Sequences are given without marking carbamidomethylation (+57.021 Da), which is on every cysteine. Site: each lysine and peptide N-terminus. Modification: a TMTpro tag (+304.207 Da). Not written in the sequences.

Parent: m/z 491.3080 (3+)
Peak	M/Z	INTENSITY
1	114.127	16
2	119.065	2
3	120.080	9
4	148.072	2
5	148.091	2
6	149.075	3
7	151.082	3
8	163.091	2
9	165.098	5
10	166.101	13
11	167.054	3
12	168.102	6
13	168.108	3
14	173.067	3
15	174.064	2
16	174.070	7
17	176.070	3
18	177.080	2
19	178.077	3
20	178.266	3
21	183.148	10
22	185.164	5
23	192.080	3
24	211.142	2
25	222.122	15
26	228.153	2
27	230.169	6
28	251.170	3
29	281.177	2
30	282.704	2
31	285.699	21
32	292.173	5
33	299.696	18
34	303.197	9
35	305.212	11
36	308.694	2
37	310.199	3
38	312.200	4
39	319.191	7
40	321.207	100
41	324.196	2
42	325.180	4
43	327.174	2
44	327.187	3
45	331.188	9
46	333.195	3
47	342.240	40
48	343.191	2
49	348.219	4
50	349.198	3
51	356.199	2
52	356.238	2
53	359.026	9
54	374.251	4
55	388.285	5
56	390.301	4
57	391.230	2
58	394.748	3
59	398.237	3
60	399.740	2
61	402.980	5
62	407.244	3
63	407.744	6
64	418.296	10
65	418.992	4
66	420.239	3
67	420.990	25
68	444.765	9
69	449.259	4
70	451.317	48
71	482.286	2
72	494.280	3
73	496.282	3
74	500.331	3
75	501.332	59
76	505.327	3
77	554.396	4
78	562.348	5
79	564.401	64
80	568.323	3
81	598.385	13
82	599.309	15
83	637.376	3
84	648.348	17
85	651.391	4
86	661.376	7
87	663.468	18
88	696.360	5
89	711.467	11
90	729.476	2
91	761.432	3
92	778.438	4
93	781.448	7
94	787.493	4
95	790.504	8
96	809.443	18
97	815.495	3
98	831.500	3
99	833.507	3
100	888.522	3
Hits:
#1 LT(+79.97)PLVLK - 0.98
Modified residues: phosphorylation on T2 | Calculated mass: 1470.9072 Da | Precursor mass error: -3.4 ppm | Intensity explained: 34% | Neutral mass: 1470.902 Da | Order taken from the database: none
Ions assigned:
* 564.401 = y2
* 501.332 = b2-H3PO4
* 451.317 = y1
* 809.443 = b4
* 663.468 = y3
* 599.309 = b2
* 598.385 = b3-H3PO4
* 305.212 = intact tag
* 711.467 = b4-H3PO4
* 418.296 = b1
* 781.448 = a4
* 696.360 = b3
* 390.301 = a1
* 282.704 = y2²⁺

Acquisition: Sample conditions: fraction: 1. The protein sample was treated with trypsin for digestion. How were the ions fragmented? By HCD.